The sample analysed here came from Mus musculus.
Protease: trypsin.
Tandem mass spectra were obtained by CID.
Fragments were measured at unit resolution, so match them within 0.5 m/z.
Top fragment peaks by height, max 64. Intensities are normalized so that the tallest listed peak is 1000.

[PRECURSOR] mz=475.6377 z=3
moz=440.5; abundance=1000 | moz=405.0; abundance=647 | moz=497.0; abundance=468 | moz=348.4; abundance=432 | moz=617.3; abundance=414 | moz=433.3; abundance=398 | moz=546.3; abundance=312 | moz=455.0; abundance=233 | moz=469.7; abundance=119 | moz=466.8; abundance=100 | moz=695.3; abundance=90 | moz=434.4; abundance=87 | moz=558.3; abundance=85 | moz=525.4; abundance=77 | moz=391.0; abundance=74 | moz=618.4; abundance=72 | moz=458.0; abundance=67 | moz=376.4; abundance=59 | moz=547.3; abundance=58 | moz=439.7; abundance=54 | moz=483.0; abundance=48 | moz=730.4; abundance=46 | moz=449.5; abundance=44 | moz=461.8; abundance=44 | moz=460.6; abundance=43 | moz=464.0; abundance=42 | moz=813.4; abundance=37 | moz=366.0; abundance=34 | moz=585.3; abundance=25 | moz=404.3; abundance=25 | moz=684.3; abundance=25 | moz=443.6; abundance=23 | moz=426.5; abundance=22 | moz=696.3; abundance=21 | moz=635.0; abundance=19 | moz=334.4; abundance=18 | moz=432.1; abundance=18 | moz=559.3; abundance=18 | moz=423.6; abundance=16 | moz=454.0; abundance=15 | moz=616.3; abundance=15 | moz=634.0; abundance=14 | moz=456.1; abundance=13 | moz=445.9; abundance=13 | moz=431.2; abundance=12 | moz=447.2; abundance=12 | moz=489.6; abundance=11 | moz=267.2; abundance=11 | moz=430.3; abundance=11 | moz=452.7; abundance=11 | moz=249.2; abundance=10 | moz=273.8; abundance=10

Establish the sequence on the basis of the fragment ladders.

Precursor record: m/z 475.6377 | charge 3+ | neutral mass 1423.891 Da.

y series | from C-terminus | start H2O + H+ (19.018):
y1 376.4: +357.4 = K(+229.16)
y2 433.3: +56.9 = G
y3 546.3: +113.0 = L/I
y4 617.3: +71.0 = A
y5 730.4: +113.1 = L/I
Delta mass, final y ion to intact peptide (MH+): 694.5 = residues left unassigned

b series, N-terminal end first, starting from the mass of a proton (1.007):
b? 558.3: +557.3 = residues left unassigned
b? 695.3: +137.0 = H

Putting the steps together: {557.3}HLALGK[TMT6plex]. This is not a full sequence. Read L as L or I.

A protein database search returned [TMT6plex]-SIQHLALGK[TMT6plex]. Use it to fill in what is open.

[TMT6plex]-SIQ accounts for the 557.3 gap (calc. 557.338).
The whole peptide comes to 1423.892 Da, against 1423.891 measured.

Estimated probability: 99%
Annotated peaks: 348.4 -> b4^2+, 376.4 -> y1, 405.0 -> b5^2+, 433.3 -> y2, 440.5 -> b6^2+, 469.7 -> precursor-H2O^3+, 497.0 -> b7^2+, 525.4 -> b8^2+, 546.3 -> y3, 547.3 -> y3 M+1, 558.3 -> b3, 559.3 -> b3 M+1, 617.3 -> y4, 618.4 -> y4 M+1, 695.3 -> b4, 696.3 -> b4 M+1, 730.4 -> y5